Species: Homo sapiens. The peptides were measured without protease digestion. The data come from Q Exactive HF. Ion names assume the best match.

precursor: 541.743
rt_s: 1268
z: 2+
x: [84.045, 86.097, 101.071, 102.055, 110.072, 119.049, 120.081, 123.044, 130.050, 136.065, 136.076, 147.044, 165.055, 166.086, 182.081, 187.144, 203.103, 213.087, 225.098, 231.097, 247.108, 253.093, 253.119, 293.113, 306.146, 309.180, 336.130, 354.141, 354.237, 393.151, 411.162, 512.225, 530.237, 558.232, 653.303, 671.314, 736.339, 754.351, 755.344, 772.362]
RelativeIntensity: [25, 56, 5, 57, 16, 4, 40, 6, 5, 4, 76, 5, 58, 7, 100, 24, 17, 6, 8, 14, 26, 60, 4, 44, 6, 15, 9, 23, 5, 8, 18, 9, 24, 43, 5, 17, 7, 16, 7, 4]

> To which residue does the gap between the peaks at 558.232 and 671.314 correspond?
The match is leucine or isoleucine (L/I): gap 113.082, residue mass 113.084.

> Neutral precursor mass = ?
The neutral mass is 1081.471 Da, from (m/z − 1.00728) × 2.

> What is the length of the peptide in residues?
Residues: 9.

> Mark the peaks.
* 182.08 = y1
* 253.09 = b2
* 354.14 = b3
* 411.16 = b4
* 558.23 = b5
* 671.31 = b6
* 772.36 = b7
* 293.11 = y2-H2O
* 336.13 = b3-H2O
* 393.15 = b4-H2O
* 653.30 = b6-H2O
* 754.35 = b7-H2O
* 225.10 = a2
* 530.24 = a5
* 203.10 = int TE-CO
* 213.09 = int TE-H2O
* 231.10 = int TE
* 306.15 = int TGF
* 84.05 = imm(E-H2O)
* 86.10 = imm(L/I)
* 102.06 = imm(E)
* 110.07 = imm(H)
* 120.08 = imm(F)
* 136.08 = imm(Y)

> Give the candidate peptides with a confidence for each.
DHTGFLTEY
Est. probability: 99%
Other contenders: n/a

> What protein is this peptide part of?
Mitogen-activated protein kinase 1 (MAPK1, P28482), residues 179 to 187; it is shared, with other genes numbering 1.